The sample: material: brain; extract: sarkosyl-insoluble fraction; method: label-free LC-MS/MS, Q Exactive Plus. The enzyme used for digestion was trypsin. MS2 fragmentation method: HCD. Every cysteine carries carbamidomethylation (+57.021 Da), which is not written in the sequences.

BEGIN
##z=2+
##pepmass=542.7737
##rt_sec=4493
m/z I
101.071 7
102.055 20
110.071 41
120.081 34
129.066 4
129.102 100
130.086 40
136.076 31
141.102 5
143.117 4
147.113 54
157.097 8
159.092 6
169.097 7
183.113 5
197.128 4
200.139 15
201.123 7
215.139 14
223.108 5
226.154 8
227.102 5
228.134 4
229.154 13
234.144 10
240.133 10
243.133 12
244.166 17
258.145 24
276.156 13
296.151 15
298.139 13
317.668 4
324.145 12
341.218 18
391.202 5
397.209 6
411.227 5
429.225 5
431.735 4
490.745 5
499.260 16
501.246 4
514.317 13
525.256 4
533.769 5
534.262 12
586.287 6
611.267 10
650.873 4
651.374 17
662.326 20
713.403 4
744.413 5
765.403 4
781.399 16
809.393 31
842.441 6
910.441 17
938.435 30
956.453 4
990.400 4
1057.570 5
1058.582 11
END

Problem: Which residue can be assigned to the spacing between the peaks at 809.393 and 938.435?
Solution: The observed gap, 129.042, agrees with the residue mass of glutamate (E), 129.043.

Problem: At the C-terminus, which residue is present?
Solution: Lysine, written K.

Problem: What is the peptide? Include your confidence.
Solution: NLRDYFEK
Est. probability: 0.98

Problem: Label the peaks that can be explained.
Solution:
y1-H2O 129.102
y1 147.113
y1-NH3 130.086
immonium F 120.081
b6 809.393
immonium Y 136.076
b7 938.435
y2-H2O 258.145
b5 662.326
immonium E 102.055
a7 910.441
a6 781.399
b4 499.260
a2 200.139
y2 276.156
precursor-NH3²⁺ 534.262
y4 586.287
precursor-H2O²⁺ 533.769
b2 228.134